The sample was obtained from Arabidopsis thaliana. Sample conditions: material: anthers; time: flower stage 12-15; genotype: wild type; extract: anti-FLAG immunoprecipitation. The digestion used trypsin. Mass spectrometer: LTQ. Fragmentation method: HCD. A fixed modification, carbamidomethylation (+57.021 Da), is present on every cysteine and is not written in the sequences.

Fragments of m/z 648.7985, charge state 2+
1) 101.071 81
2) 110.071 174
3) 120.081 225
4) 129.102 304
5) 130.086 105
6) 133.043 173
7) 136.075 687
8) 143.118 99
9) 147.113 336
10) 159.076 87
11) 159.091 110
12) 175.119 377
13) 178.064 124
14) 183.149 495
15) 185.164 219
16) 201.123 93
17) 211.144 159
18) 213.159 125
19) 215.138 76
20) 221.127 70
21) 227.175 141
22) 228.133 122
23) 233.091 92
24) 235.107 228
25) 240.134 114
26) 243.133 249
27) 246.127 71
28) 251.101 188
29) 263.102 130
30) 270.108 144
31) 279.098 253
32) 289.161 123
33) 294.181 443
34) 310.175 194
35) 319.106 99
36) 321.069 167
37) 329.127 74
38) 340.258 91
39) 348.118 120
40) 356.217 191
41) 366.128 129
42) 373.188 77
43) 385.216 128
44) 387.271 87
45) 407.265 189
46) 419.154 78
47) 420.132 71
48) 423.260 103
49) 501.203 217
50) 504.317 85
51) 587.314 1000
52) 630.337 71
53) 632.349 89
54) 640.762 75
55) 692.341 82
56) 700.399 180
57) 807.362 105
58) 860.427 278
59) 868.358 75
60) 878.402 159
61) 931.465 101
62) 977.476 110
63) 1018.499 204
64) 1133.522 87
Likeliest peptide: YDSACIPLSDR
Probability: 99%
Modified residues: only the fixed ones
Chemical formula: C54H85N15O20S
Intensity explained: 36%
Observed mass: 1295.582 Da
Residues whose order the peaks leave open: P7-D10
Assigned peaks:
1) 101.071 81 [n/a]
2) 110.071 174 [n/a]
3) 120.081 225 [n/a]
4) 129.102 304 [n/a]
5) 130.086 105 [n/a]
6) 133.043 173 [immonium C(cam)]
7) 136.075 687 [immonium Y]
8) 143.118 99 [n/a]
9) 147.113 336 [n/a]
10) 159.076 87 [n/a]
11) 159.091 110 [n/a]
12) 175.119 377 [y1]
13) 178.064 124 [n/a]
14) 183.149 495 [n/a]
15) 185.164 219 [n/a]
16) 201.123 93 [n/a]
17) 211.144 159 [n/a]
18) 213.159 125 [n/a]
19) 215.138 76 [n/a]
20) 221.127 70 [n/a]
21) 227.175 141 [n/a]
22) 228.133 122 [n/a]
23) 233.091 92 [n/a]
24) 235.107 228 [n/a]
25) 240.134 114 [n/a]
26) 243.133 249 [n/a]
27) 246.127 71 [n/a]
28) 251.101 188 [a2]
29) 263.102 130 [n/a]
30) 270.108 144 [n/a]
31) 279.098 253 [b2]
32) 289.161 123 [n/a]
33) 294.181 443 [n/a]
34) 310.175 194 [n/a]
35) 319.106 99 [int SAC]
36) 321.069 167 [n/a]
37) 329.127 74 [n/a]
38) 340.258 91 [n/a]
39) 348.118 120 [b3-H2O]
40) 356.217 191 [n/a]
41) 366.128 129 [b3]
42) 373.188 77 [n/a]
43) 385.216 128 [n/a]
44) 387.271 87 [n/a]
45) 407.265 189 [n/a]
46) 419.154 78 [b4-H2O]
47) 420.132 71 [n/a]
48) 423.260 103 [n/a]
49) 501.203 217 [n/a]
50) 504.317 85 [n/a]
51) 587.314 1000 [y5]
52) 630.337 71 [n/a]
53) 632.349 89 [n/a]
54) 640.762 75 [n/a]
55) 692.341 82 [n/a]
56) 700.399 180 [y6]
57) 807.362 105 [n/a]
58) 860.427 278 [y7]
59) 868.358 75 [n/a]
60) 878.402 159 [n/a]
61) 931.465 101 [y8]
62) 977.476 110 [n/a]
63) 1018.499 204 [y9]
64) 1133.522 87 [y10]